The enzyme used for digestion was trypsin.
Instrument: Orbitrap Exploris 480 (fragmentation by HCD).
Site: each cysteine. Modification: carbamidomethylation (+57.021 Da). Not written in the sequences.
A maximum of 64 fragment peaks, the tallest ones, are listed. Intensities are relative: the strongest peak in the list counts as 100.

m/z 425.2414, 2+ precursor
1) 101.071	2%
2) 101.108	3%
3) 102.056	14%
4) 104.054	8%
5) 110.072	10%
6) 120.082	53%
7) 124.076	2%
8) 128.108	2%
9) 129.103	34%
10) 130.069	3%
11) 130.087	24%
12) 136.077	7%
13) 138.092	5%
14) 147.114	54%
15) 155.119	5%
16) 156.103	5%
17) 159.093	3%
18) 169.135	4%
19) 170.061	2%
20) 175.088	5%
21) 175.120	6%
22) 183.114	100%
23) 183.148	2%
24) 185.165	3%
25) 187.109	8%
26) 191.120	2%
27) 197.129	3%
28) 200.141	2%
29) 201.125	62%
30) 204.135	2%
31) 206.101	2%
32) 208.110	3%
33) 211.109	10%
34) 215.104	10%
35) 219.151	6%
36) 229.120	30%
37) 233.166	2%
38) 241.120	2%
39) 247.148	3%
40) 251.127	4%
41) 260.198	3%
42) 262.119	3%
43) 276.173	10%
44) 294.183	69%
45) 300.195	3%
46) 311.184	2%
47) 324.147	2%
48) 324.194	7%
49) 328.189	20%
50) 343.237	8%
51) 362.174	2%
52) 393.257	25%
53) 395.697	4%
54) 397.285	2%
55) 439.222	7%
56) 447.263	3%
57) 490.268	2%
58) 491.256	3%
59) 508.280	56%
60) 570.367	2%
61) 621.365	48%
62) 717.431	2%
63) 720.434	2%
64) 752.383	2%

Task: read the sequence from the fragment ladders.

Precursor m/z 425.2414, charge 2+, neutral mass 848.468 Da.

Here is the y series, read from the C-terminus and starting from water plus a proton (19.018):
y1 147.114: +128.096 = K
y2 294.183: +147.069 = F
y4 508.280: +214.097 = a gap that fits D + V (order open)
y5 621.365: +113.085 = L/I
y6 720.434: +99.069 = V
Taking the last y ion from MH+ leaves 129.04 = E

These steps get as far as EVL<214.097>FK, leaving the gaps open. Each L may be isoleucine.

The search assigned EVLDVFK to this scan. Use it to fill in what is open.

- DV: calculated 214.095, observed 214.097
Calculated mass 848.464 Da; observed 848.468 Da.

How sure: confident
Fragment matches:
| m/z | ion |
|---|---|
| 101.108 | imm K |
| 102.056 | a1 |
| 120.082 | imm F |
| 129.103 | y1-H2O |
| 130.087 | y1-NH3 |
| 147.114 | y1 |
| 187.109 | int DV-CO |
| 201.125 | a2 |
| 211.109 | b2-H2O |
| 215.104 | int DV |
| 219.151 | int VF-CO |
| 229.120 | b2 |
| 247.148 | int VF |
| 276.173 | y2-H2O |
| 294.183 | y2 |
| 311.184 | y5²⁺ |
| 324.194 | b3-H2O |
| 328.189 | int VLD |
| 362.174 | int DVF |
| 439.222 | b4-H2O |
| 490.268 | y4-H2O |
| 491.256 | y4-NH3 |
| 508.280 | y4 |
| 621.365 | y5 |
| 720.434 | y6 |